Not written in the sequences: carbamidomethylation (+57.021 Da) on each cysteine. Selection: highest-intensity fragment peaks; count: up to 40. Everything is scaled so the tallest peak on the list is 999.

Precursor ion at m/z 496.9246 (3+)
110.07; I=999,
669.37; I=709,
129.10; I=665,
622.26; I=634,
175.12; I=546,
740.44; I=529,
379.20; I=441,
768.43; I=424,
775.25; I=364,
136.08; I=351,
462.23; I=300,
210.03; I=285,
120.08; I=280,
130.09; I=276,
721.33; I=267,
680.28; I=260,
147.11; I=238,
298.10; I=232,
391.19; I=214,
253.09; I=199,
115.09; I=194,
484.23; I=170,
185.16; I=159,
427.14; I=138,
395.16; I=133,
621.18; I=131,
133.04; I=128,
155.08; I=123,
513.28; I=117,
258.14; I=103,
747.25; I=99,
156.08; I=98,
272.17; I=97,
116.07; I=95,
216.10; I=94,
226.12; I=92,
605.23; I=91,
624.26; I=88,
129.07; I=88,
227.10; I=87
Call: RPGTTVGVVCATDR, probability 99%
PTMs: only the fixed ones | Chemical formula: C60H105N21O21S | Error: +0.3 ppm | Intensity explained: 39% | Bonds covered: 7 of 13 | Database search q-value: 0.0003 | Protein match: Desmocollin-3 (DSC3, Q14574) | Position in protein: 257-270 | Species: Homo sapiens | Cleavage: one end was not made by the enzyme | Order not shown by the fragments: R1-T5, V6-G7, T12-D13
Annotated peaks:
- 175.12: y_1 +R
- 391.19: y_3 +TD
- 462.23: y_4 +A
- 622.26: y_5 +C
- 721.33: y_6 +V
- 513.28: b_5
- 669.37: b_7 +VG
- 768.43: b_8 +V
- 605.23: y_5-NH3
- 740.44: a_8
- 258.14: int(TVG)
- 133.04: imm(C(cam))

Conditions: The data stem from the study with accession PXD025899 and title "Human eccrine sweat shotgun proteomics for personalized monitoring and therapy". The origin of the sample is Homo sapiens. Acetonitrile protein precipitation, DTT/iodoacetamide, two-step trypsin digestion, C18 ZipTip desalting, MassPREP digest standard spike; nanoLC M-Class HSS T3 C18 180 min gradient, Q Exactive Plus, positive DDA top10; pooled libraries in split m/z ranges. Sample details: material: eccrine sweat; clinical group: healthy. Protein digestion was performed with trypsin. Run on Q Exactive Plus. Note that fragments of known charge are reported as if singly charged.